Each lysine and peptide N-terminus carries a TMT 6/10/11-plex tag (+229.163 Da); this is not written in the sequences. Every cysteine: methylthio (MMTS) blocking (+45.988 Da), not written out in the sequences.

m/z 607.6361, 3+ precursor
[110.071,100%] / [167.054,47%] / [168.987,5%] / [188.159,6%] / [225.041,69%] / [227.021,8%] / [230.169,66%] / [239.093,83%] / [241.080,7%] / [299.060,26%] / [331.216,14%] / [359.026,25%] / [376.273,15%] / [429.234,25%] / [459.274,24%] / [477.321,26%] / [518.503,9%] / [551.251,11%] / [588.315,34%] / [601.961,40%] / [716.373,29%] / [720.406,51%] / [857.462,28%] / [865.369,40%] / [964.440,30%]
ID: TQEQCVHNETK
Est. probability: 0.99
Matched intensity: 65%; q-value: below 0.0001; Precursor neutral mass: 1819.886 Da; Order taken from the database: N8-E9
Marked peaks: y1 at 376.273, y2 at 477.321, y4 at 720.406, y5 at 857.462, y5^2 at 429.234, b1 at 331.216, b2 at 459.274, b3 at 588.315, b4 at 716.373, b5 at 865.369, b6 at 964.440, b7^2 at 551.251, parent-NH3^3 at 601.961, immonium H at 110.071, intact tag at 230.169

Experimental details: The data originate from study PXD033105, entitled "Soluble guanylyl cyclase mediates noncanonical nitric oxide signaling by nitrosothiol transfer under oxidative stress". The study's record names Mus musculus and Rattus norvegicus. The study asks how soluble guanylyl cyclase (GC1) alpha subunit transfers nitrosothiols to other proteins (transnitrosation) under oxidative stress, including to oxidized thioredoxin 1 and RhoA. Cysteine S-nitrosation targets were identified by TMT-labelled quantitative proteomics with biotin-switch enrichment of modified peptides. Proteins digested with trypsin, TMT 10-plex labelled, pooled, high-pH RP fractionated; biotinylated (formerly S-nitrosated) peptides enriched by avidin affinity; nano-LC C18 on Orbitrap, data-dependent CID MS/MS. Peptides were generated by digestion with trypsin. Which instrument? Q Exactive HF.